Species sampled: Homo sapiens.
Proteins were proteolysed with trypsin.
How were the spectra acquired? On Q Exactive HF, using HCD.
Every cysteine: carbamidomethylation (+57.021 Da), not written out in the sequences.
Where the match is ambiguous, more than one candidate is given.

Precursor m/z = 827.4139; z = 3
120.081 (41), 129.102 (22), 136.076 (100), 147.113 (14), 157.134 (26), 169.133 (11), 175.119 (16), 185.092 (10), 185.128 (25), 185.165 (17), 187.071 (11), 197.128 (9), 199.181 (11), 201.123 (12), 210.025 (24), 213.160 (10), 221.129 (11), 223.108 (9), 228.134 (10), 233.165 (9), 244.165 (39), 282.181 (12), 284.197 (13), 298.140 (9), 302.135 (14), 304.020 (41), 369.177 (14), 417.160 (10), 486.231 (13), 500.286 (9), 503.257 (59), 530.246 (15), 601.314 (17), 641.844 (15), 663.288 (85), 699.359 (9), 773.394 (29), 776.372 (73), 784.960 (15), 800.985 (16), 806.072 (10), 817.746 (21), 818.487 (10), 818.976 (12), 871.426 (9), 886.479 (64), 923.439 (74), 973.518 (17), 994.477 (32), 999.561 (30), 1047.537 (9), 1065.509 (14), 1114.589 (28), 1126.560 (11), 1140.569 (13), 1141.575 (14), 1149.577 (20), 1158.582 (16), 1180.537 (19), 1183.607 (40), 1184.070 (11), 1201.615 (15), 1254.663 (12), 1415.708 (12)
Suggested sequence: EVGT[Dehydrated]PHGIILDSVDAAFICPGSSR
Probability correct: 45%
Also possible: EVGTPHGIILD[Dehydrated]SVDAAFICPGSSR (prob. 10%); E[Dehydrated]VGTPHGIILDSVDAAFICPGSSR (prob. 5%)
The fragments leave the site open.
Measured neutral mass: 2479.220 Da
Fragment assignments under the best match:
F immonium 120.08
y1 175.12
internal DA 187.07
a2 201.12
internal GII 284.20
internal DSV 302.14
b4 369.18
internal DSVD 417.16
y5-NH3 486.23
b10++ 500.29
y5 503.26
b12++ 601.31
b13-H2O++ 641.84
y6 663.29
b14-H2O++ 699.36
b8 773.39
y7 776.37
b9 886.48
y8 923.44
y9 994.48
b10 999.56
y10 1065.51
b11 1114.59
y22++ 1126.56
y11 1180.54
b12-H2O 1183.61
b12 1201.62
b14 1415.71